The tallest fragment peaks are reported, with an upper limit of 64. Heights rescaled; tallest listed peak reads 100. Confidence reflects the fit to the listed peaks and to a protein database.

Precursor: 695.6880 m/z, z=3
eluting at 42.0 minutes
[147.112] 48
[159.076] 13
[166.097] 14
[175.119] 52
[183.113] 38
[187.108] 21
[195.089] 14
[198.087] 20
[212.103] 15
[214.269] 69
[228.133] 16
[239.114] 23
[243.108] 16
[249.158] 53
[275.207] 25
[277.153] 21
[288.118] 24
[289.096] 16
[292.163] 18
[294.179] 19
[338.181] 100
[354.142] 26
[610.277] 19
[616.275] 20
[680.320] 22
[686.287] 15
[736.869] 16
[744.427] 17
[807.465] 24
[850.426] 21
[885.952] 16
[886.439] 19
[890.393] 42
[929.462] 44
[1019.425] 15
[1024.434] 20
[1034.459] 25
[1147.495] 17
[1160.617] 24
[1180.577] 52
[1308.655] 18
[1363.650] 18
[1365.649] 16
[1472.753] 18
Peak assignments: y1 (147.112), y2 (275.207), y7 (807.465), y10 (1180.577), y14 2+ (850.426), y15 2+ (885.952), y16 2+ (929.462), b3 (228.133), internal SAE (288.118)
ID: GAVSAEVYKEEDAAQYVKK
Assignment confidence: fairly confident
Modifications: none; Precursor error: -0.2 ppm; Explained intensity: 23%; Bond coverage: 7 of 18; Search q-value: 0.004; Observed mass: 2084.042 Da

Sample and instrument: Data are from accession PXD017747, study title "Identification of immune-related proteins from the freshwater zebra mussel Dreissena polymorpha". The specimen is from Dreissena polymorpha. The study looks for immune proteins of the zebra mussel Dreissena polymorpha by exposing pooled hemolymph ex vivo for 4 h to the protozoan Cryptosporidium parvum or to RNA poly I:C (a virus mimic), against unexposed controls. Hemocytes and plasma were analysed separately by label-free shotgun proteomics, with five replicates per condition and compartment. The protease used was trypsin. The data come from Q Exactive HF.